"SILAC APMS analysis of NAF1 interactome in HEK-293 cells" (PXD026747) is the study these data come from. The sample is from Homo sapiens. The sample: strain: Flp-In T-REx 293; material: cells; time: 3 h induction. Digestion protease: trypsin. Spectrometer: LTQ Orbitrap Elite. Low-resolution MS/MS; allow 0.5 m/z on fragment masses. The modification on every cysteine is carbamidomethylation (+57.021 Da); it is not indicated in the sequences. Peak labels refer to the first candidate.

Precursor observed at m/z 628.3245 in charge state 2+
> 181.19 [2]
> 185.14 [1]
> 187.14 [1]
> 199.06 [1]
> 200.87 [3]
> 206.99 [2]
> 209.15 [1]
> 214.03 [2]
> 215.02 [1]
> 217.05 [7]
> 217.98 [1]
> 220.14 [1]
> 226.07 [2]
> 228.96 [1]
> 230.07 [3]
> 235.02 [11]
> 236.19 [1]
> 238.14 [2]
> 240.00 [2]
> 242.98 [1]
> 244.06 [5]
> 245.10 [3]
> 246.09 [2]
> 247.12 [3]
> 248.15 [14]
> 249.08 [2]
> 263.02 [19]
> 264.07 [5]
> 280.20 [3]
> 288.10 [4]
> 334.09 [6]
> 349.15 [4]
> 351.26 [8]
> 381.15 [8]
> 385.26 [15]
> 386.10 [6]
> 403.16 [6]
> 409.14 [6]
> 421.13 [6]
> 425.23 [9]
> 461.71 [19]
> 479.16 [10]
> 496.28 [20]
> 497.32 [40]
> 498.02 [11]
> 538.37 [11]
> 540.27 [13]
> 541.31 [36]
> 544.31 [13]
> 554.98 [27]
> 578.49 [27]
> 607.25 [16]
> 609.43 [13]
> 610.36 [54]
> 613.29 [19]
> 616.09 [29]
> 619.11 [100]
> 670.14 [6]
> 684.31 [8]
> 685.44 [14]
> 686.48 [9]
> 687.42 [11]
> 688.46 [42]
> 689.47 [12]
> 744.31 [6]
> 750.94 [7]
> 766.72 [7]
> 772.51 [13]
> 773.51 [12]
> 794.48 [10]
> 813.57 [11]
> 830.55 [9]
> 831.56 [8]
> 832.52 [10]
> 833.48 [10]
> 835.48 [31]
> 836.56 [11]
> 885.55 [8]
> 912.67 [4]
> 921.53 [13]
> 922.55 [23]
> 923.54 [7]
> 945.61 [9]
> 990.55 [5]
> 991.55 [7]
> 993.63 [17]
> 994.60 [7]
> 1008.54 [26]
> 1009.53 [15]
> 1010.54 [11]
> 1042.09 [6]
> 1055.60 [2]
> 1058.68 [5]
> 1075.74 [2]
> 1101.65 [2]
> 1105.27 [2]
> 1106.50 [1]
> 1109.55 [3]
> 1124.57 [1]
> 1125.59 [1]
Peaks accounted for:
* 235.02 = a2
* 248.15 = y2
* 263.02 = b2
* 334.09 = b3
* 385.26 = y3
* 403.16 = b4-H2O
* 421.13 = b4
* 461.71 = y8(2+)
* 497.32 = y9(2+)
* 540.27 = a5
* 541.31 = y5
* 554.98 = y10(2+)
* 619.11 = p-H2O(2+)
* 688.46 = y6
* 689.47 = y6 M+1
* 744.31 = a7
* 835.48 = y7
* 836.56 = y7 M+1
* 922.55 = y8
* 923.54 = y8 M+1
* 990.55 = b9-H2O
* 993.63 = y9
* 994.60 = y9 M+1
* 1008.54 = b9
* 1009.53 = b9 M+1
Best candidate: FDASFFGVHPK(+4), high
Theoretical neutral mass: 1254.6335 Da | Error: +0.7 ppm | Bonds covered: 8 of 10 | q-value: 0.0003 | Precursor neutral mass: 1254.634 Da | Residues whose order the peaks leave open: G7-V8, P10-K11